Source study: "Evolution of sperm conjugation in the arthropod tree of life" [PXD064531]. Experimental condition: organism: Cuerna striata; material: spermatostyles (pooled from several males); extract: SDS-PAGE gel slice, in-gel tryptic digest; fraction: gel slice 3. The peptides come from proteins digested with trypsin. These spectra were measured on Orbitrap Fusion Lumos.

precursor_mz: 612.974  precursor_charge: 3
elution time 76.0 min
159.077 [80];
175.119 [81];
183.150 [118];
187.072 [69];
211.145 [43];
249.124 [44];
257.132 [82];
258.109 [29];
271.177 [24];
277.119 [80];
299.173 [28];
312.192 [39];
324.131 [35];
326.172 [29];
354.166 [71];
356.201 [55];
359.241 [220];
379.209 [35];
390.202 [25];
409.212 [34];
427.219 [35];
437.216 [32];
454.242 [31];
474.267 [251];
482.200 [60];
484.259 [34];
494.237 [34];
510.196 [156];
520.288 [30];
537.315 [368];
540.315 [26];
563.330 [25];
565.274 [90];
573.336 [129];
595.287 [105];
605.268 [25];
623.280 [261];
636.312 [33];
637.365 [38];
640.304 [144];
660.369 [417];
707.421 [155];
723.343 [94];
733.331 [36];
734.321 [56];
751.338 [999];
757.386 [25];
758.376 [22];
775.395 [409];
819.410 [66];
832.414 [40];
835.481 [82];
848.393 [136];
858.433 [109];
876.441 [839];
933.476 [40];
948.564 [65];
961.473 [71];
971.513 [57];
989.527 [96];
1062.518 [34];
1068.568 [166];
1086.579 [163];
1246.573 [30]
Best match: DAADHLQPLTDSVDAIR
ID confidence: high, 99%
PTMs: none; Molecular formula: C77H125N23O29; Intensity explained: 76%; Observed mass: 1835.900 Da
Assignments: 159.08 -> a2 | 175.12 -> y1 | 183.15 -> int PL-CO | 187.07 -> b2 | 211.15 -> int PL | 258.11 -> b3 | 271.18 -> y2-NH3 | 312.19 -> int PLT | 324.13 -> int ADH | 359.24 -> y3 | 379.21 -> int HLQ | 427.22 -> int PLTD | 437.22 -> int ADHL | 474.27 -> y4 | 482.20 -> a5 | 494.24 -> int DHLQ | 510.20 -> b5 | 573.34 -> y5 | 595.29 -> a6 | 605.27 -> b6-H2O | 623.28 -> b6 | 660.37 -> y6 | 723.34 -> a7 | 733.33 -> b7-H2O | 751.34 -> b7 | 757.39 -> y7-H2O | 758.38 -> y7-NH3 | 775.40 -> y7 | 848.39 -> b8 | 858.43 -> y8-H2O | 876.44 -> y8 | 933.48 -> a9 | 961.47 -> b9 | 971.51 -> y9-H2O | 989.53 -> y9 | 1062.52 -> b10 | 1068.57 -> y10-H2O | 1086.58 -> y10 | 1246.57 -> b12-H2O
Likely also present: FELQGIPPAPR [z=2] - 277.12 -> b2 | 390.20 -> b3 | 537.32 -> y5 | 707.42 -> y7 | 835.48 -> y8 | 948.56 -> y9